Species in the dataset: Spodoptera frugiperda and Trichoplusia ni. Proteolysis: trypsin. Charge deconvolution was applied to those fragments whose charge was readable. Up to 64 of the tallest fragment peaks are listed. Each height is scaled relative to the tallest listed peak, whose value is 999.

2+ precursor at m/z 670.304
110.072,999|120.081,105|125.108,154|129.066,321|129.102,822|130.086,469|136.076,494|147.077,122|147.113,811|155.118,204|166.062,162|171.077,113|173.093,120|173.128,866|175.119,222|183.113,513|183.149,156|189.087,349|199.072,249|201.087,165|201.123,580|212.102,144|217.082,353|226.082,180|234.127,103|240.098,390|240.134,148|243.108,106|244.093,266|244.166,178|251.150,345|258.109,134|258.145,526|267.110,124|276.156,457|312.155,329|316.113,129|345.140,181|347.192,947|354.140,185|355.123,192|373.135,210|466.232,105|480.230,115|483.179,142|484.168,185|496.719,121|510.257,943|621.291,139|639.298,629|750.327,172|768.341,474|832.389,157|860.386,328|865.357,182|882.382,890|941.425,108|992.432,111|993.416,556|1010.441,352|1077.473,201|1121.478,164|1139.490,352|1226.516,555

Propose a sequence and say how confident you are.
LSEQNEEYAEK
Confidence: confident

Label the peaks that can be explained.
147.113 [y1]; 276.156 [y2]; 347.192 [y3]; 510.257 [y4]; 639.298 [y5]; 768.341 [y6]; 882.382 [y7]; 1010.441 [y8]; 1139.490 [y9]; 1226.516 [y10]; 201.123 [b2]; 993.416 [b8]; 129.102 [y1-H2O]; 130.086 [y1-NH3]; 258.145 [y2-H2O]; 621.291 [y5-H2O]; 750.327 [y6-H2O]; 865.357 [y7-NH3]; 992.432 [y8-H2O]; 496.719 [y8-H2O^2]; 1121.478 [y9-H2O]; 183.113 [b2-H2O]; 312.155 [b3-H2O]; 173.128 [a2]; 173.093 [int. AE-CO]; 189.087 [int. SE-CO]; 199.072 [int. SE-H2O]; 201.087 [int. AE]; 217.082 [int. SE]; 226.082 [int. NE-H2O]; 240.098 [int. EQ-H2O]; 243.108 [int. QN]; 244.093 [int. NE]; 258.109 [int. EQ]; 345.140 [int. SEQ]; 355.123 [int. NEE-H2O]; 373.135 [int. NEE]; 136.076 [imm Y]

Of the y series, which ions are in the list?
y1, y2, y3, y4, y5, y6, y7, y8, y9 and y10.

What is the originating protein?
SFRICE_004523 (LOC118275834, A0A2H1W7H1, Spodoptera frugiperda), residues 131 to 141.

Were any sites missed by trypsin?
No missed cleavages.

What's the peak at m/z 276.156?
The signal at m/z 276.156 is annotated y2: the last 2 residues (EK), charge 1+.